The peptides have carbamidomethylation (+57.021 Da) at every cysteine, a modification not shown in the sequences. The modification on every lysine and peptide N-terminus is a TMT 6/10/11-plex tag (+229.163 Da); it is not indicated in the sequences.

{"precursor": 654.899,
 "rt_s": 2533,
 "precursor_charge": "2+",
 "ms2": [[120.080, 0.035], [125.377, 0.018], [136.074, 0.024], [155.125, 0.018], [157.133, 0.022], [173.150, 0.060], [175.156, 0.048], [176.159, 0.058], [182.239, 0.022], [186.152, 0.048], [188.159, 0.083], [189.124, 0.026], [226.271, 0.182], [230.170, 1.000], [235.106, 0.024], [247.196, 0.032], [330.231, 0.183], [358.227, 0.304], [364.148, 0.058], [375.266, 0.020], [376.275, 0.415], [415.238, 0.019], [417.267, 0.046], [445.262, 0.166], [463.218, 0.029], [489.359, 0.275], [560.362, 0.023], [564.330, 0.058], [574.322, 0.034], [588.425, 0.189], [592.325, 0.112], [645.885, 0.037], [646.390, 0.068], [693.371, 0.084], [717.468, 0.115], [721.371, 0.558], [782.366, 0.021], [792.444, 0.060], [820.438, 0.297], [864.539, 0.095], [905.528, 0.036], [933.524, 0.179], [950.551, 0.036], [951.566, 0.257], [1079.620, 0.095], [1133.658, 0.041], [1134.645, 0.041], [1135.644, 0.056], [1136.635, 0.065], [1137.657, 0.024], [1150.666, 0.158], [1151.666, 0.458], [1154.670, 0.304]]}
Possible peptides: {"QSFEVLK": "confident, 99%"}
PTMs: only the fixed ones | Calculated monoisotopic mass: 1307.7855 Da | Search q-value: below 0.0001 | Neutral mass: 1307.783 Da | Order not shown by the fragments: none
Peak labels: {"imm. F": 120.080, "intact tag": 230.170, "internal-SF": 235.106, "a1": 330.231, "b1": 358.227, "internal-SFE": 364.148, "y1": 376.275, "a2": 417.267, "b2": 445.262, "internal-SFEV": 463.218, "y2": 489.359, "a3": 564.330, "b3-H2O": 574.322, "y3": 588.425, "b3": 592.325, "precursor-H2O(2+)": 645.885, "precursor-NH3(2+)": 646.390, "a4": 693.371, "y4": 717.468, "b4": 721.371, "a5": 792.444, "b5": 820.438, "y5": 864.539, "a6": 905.528, "b6": 933.524, "y6": 951.566}

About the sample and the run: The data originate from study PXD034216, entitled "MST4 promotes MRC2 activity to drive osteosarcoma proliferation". Source organism: Homo sapiens. Recorded for this sample: strain: SaOS-2; material: osteosarcoma cells; tmt mix: MST4 overexpression and empty vector control, three replicates each. Enzyme: trypsin. The spectra come from Orbitrap Fusion, and fragmentation was by HCD.